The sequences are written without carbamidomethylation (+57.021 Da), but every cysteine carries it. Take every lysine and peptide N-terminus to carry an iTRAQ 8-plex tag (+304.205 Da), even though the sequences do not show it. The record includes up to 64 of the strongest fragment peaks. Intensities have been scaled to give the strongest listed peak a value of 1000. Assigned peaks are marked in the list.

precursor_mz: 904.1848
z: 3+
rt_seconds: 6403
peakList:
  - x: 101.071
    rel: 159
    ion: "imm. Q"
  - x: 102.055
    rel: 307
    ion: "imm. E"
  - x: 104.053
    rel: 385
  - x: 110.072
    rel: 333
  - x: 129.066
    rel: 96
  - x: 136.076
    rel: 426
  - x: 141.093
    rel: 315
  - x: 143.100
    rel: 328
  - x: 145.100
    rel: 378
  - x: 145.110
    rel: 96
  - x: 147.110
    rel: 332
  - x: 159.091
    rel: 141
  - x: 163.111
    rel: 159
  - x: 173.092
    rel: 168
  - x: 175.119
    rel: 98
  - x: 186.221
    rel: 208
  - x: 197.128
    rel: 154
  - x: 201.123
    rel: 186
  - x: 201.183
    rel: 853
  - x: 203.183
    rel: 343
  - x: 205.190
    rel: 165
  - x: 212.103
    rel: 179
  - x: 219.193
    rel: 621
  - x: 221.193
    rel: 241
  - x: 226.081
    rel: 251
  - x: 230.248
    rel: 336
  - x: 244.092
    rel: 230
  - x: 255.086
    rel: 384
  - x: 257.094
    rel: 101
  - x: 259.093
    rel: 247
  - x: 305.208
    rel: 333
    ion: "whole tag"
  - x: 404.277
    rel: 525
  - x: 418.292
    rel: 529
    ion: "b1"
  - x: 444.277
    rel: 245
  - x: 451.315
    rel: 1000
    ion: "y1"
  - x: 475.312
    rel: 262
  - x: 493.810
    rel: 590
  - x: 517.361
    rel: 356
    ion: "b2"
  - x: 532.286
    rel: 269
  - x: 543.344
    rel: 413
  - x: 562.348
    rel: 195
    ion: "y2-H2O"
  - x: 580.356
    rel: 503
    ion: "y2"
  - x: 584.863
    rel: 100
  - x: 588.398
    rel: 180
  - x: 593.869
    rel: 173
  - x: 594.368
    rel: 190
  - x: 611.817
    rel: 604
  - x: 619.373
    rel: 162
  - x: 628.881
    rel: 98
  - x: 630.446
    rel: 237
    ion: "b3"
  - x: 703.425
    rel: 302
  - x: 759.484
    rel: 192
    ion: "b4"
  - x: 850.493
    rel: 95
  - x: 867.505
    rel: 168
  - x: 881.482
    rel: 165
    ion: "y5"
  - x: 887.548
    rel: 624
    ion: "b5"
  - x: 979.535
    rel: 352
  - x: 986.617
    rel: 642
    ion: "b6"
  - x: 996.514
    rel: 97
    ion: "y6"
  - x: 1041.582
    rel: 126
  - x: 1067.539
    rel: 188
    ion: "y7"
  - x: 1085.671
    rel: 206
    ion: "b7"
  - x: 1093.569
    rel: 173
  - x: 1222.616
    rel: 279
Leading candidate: LVLEQVVTSIASVADTAEEK (99%)
Elemental formula: C105[13C]14H204N28[15N]2O40; Monoisotopic mass: 2709.5262 Da; Error: +2.4 ppm; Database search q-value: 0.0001; Protein match: Importin-5 (IPO5, O00410); Observed mass: 2709.533 Da; Order taken from the database: T8-V13, T16-E18

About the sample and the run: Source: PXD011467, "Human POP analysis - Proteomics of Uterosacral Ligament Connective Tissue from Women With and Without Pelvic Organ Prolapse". Species sampled: Homo sapiens. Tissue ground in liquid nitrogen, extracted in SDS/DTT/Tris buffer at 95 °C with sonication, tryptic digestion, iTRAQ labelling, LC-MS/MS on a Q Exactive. Sample details: material: uterosacral ligament connective tissue. For digestion, trypsin was used. Note that the instrument was Q Exactive.